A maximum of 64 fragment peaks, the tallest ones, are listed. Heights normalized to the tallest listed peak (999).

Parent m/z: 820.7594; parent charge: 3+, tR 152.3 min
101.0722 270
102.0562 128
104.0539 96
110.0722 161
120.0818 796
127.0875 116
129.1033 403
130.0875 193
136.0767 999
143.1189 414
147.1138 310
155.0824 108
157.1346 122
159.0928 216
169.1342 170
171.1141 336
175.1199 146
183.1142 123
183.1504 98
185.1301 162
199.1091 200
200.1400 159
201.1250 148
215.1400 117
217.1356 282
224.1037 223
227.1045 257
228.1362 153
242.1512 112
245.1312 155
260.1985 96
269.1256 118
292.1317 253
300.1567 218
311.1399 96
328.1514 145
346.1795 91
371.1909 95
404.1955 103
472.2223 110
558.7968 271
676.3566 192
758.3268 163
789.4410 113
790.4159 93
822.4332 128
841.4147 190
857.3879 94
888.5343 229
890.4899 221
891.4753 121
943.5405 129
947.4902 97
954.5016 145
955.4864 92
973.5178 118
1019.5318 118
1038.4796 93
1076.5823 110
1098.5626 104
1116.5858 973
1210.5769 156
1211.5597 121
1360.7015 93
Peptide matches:
1) GIEAAGGVADIYQVPETLSDDVLK (0.99)
Precursor mass error: +5.4 ppm
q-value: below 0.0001
Measured neutral mass: 2459.256 Da
Order taken from the database: G1-I2, A5-D10, Y12-V14, S19-V22
Assigned peaks: 101.0722 [immonium Q], 102.0562 [immonium E], 129.1033 [y1-H2O], 130.0875 [y1-NH3], 136.0767 [immonium Y], 143.1189 [a2], 147.1138 [y1], 171.1141 [b2], 228.1362 [int GVA], 260.1985 [y2], 300.1567 [b3], 328.1514 [int PET], 371.1909 [b4], 558.7968 [y10 2+], 676.3566 [y6], 789.4410 [y7], 841.4147 [b10], 890.4899 [y8], 954.5016 [b11], 1019.5318 [y9], 1116.5858 [y10]

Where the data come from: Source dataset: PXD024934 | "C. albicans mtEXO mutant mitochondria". The sample is from Candida albicans. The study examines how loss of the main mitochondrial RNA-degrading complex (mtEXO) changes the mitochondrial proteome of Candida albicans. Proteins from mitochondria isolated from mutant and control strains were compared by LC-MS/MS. Sample details: material: isolated mitochondria; extract: FASP trypsin digest. Digest: trypsin. Fragmentation by HCD; spectra measured on LTQ Orbitrap Elite.